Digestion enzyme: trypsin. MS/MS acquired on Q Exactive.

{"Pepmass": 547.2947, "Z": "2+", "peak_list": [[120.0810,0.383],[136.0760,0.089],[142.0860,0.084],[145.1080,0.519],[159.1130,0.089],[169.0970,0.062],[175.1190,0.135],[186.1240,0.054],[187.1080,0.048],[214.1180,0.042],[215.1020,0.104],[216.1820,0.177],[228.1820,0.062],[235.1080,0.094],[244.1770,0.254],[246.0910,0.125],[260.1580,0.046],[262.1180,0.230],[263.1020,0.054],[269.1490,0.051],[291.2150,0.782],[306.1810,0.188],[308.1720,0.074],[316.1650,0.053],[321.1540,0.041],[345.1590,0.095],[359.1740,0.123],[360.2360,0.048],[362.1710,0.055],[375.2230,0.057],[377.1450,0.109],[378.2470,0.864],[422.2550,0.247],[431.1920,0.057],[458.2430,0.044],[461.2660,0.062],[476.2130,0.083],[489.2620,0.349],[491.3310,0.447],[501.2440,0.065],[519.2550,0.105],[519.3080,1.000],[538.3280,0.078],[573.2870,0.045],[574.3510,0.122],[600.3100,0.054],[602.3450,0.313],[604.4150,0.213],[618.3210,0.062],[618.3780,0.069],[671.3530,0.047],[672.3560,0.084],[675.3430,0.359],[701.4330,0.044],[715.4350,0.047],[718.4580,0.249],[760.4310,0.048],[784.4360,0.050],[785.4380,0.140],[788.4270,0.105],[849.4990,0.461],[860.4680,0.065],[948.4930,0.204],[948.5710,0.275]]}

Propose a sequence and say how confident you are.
{"VDFNVPMK[+144.1021]": "99%"}

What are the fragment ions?
ion	m/z
imm F	120.08
cleaved tag	145.11
a2	187.11
b2	215.10
y1	291.22
b3	362.17
internal DFN	377.15
y2	422.26
internal FNVP	458.24
b4	476.21
y3	519.31
y4	618.38

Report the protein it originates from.
Phosphoglycerate kinase 1 (Pgk1, P09411), residues 23 to 30; it is shared, with other genes numbering 1.

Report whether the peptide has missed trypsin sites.
It has none.

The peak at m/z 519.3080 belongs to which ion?
The peak at m/z 519.3080 is y3: the last 3 residues (PMK), charge 1+.